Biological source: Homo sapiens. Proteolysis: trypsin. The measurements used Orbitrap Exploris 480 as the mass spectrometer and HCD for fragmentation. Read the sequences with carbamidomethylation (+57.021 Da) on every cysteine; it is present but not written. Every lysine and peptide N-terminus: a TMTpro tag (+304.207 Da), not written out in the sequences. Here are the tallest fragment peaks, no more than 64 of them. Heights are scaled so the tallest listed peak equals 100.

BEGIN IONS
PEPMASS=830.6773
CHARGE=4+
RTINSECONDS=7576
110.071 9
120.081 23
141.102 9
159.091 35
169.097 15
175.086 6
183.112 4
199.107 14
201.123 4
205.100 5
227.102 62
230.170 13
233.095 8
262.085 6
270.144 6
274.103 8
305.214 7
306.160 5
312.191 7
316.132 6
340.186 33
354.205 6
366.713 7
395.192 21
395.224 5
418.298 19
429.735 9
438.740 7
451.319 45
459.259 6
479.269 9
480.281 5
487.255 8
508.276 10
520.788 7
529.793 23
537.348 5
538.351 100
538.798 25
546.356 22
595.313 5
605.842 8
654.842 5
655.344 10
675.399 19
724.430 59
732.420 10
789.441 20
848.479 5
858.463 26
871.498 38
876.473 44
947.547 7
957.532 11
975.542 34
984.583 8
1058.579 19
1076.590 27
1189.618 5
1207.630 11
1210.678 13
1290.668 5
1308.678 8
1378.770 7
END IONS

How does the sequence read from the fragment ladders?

A precursor at m/z 830.6773 with charge 4+ means a neutral mass of 3318.680 Da.

y ladder as read from the C-terminus, with water plus a proton (19.018) as the base:
y1 451.319: +432.301 = K(+304.21)
y2 538.351: +87.032 = S
y3 724.430: +186.079 = W
y4 871.498: +147.068 = F
y5 984.583: +113.085 = L/I
y7 1210.678: +226.095 = possibly E + P
y9 1378.770: +168.092 = possibly A + P
Gap from the last y ion to MH+: 1940.92 = a gap of unknown composition

b ladder from the N-terminus, baseline proton = 1.007:
b1 418.298: +417.291 = L/I with the terminal +304.21
b2 546.356: +128.058 = Q
b3 675.399: +129.043 = E
b4 732.420: +57.021 = G
b5 789.441: +57.021 = G
b6 876.473: +87.032 = S
b7 975.542: +99.069 = V
b8 1076.590: +101.048 = T
b9 1207.630: +131.040 = M
b10 1308.678: +101.048 = T

Between the cleavages of b 1308.678 and y 1378.770, by the precursor mass: 633.25 = a gap of unknown composition

That gives LQEGGSVTMT[633.25][168.092][226.095]LFWSK; these steps do not settle the rest. I and L are not distinguished.

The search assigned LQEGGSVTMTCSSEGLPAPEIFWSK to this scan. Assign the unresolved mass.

The gap of 633.25 is C[Carbamidomethyl]SSEGL, calculated 633.243.
The gap of 168.092 is PA, calculated 168.090.
The gap of 226.095 is PE, calculated 226.095.
Calculated mass 3318.676 Da; observed 3318.680 Da.

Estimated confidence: confident
Assigned peaks:
  120.081 F immonium
  141.102 int(PA-CO)
  159.091 W immonium
  169.097 int(PA)
  183.112 int(VT-H2O)
  199.107 int(PE-CO)
  201.123 int(VT)
  205.100 int(TM-CO)
  227.102 int(PE)
  233.095 int(TM)
  262.085 int(TC)
  274.103 int(SEG)
  305.214 intact tag
  340.186 int(PEI)
  354.205 y3-NH3++
  395.192 int(PAPE)
  418.298 b1
  451.319 y1
  487.255 int(PEIF)
  508.276 int(PAPEI)
  538.351 y2
  546.356 b2
  605.842 y7++
  655.344 int(PAPEIF)
  675.399 b3
  724.430 y3
  732.420 b4
  789.441 b5
  848.479 a6
  858.463 b6-H2O
  871.498 y4
  876.473 b6
  947.547 a7
  957.532 b7-H2O
  975.542 b7
  984.583 y5
  1058.579 b8-H2O
  1076.590 b8
  1189.618 b9-H2O
  1207.630 b9
  1210.678 y7
  1290.668 b10-H2O
  1308.678 b10
  1378.770 y9